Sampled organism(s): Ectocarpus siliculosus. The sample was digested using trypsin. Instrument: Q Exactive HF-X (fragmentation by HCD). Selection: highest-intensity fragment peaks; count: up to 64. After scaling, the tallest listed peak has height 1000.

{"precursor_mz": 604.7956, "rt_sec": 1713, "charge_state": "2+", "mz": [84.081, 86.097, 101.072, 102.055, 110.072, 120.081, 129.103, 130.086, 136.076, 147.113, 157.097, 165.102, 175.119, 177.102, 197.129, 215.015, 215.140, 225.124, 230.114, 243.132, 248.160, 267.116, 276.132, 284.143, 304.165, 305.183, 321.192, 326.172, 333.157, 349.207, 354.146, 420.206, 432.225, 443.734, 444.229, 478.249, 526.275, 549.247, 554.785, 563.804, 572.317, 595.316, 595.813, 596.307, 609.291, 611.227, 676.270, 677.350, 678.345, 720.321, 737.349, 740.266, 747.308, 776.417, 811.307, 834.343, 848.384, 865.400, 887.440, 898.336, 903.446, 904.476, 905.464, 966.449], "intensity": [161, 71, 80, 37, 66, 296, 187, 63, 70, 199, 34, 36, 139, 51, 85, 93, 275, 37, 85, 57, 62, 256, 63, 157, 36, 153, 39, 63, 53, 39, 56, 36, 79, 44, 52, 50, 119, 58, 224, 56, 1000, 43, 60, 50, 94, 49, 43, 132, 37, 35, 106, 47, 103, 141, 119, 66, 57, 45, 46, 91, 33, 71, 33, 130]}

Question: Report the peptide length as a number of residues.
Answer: Its length is 10 residues.

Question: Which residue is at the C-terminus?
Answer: K (lysine).

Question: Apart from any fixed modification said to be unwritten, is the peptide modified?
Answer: None.

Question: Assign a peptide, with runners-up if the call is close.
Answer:
1. EITQQMETTK 99%

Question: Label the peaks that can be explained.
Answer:
* 84.08 = imm K-NH3
* 86.10 = imm L/I
* 101.07 = imm Q
* 102.06 = a1
* 129.10 = y1-H2O
* 130.09 = y1-NH3
* 147.11 = y1
* 215.14 = a2
* 225.12 = b2-H2O
* 243.13 = b2
* 248.16 = y2
* 326.17 = b3-H2O
* 349.21 = y3
* 478.25 = y4
* 609.29 = y5
* 720.32 = y6-NH3
* 737.35 = y6
* 848.38 = y7-NH3
* 865.40 = y7
* 966.45 = y8
Looks chimeric with: VGFQVKEDGTK [z=2] - b2 157.10, b3 304.17, y3 305.18, y4 420.21, b4 432.23, y5 549.25, y7 776.42, y8 904.48